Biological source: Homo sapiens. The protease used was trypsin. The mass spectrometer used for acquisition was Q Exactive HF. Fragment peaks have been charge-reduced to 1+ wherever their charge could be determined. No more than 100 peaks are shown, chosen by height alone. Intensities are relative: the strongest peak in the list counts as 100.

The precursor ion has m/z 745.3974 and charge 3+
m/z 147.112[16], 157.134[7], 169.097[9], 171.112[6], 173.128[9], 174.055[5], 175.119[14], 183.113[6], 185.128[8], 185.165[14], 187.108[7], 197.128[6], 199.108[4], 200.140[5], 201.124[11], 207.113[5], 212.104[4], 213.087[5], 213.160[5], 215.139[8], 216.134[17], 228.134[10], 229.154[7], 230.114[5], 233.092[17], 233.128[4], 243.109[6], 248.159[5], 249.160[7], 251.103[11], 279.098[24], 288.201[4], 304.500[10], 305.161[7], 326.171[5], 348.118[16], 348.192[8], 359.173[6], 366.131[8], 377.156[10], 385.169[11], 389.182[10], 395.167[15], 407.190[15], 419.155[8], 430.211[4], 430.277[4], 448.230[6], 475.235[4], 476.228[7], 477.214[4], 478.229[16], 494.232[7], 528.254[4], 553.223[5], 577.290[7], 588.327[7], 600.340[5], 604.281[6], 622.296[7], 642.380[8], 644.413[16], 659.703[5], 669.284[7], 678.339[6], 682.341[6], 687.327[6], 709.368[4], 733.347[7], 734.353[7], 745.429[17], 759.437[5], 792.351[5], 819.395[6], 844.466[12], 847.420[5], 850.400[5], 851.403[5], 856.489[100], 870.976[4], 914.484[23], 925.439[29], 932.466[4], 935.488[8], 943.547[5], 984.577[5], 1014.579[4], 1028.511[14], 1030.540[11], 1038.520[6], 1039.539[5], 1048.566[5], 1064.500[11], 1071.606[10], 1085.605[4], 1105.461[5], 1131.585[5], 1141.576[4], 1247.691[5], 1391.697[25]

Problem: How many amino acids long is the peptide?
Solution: 20 residues in total.

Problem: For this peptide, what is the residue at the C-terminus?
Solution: Arginine, i.e. R.

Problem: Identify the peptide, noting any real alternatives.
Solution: EQHVQIDVDVSKPDLTAALR
ID confidence: 0.99

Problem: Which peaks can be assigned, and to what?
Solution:
| m/z | ion |
|---|---|
| 175.119 | y(1) |
| 288.201 | y(2) |
| 430.277 | y(4) |
| 644.413 | y(6) |
| 759.437 | y(7) |
| 856.489 | y(8) |
| 984.577 | y(9) |
| 1071.606 | y(10) |
| 870.976 | y(16)^2+ |
| 395.167 | b(3) |
| 494.232 | b(4) |
| 622.296 | b(5) |
| 850.400 | b(7) |
| 475.235 | b(8)^2+ |
| 1064.500 | b(9) |
| 1030.540 | b(19)^2+ |
| 377.156 | b(3)-H2O |
| 476.228 | b(4)-H2O |
| 477.214 | b(4)-NH3 |
| 604.281 | b(5)-H2O |
| 230.114 | a(2) |
| 326.171 | int(PDL) |
| 851.403 | b(7) 13C |

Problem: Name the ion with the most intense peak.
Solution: Ion y(8) is the peak at m/z 856.489: the last 8 residues (PDLTAALR), charge 1+.

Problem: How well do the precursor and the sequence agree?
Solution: The theoretical value, m/z 745.3974, yields a relative error of 0.0 ppm.

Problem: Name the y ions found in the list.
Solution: y1, y2, y4, y6, y7, y8, y9, y10 and y16.